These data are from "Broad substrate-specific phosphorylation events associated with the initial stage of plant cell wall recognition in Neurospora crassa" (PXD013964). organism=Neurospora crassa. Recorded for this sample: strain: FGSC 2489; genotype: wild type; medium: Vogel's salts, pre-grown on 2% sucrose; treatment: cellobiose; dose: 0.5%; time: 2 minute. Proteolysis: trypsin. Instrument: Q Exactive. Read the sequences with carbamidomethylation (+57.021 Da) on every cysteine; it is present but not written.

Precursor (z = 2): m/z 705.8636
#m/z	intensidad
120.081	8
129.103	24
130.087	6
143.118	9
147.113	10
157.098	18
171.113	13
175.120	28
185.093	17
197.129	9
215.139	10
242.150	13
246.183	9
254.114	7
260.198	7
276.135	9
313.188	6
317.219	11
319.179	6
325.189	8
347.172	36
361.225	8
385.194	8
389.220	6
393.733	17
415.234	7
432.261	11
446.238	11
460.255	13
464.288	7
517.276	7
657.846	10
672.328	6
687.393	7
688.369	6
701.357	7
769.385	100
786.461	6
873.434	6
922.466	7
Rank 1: GIITAADPPAEAER
Conf.: 90%
Chemical formula: C60H99N17O22
Precursor mass error: -1.7 ppm
Matched intensity: 32%
Protein match: Orotidine 5'-phosphate decarboxylase (pyr-4, P05035)
Species: Neurospora crassa
Measured neutral mass: 1409.713 Da
Annotation: 769.39 -> y7, 175.12 -> y1, 171.11 -> b2, 143.12 -> a2, 385.19 -> y7++, 672.33 -> y6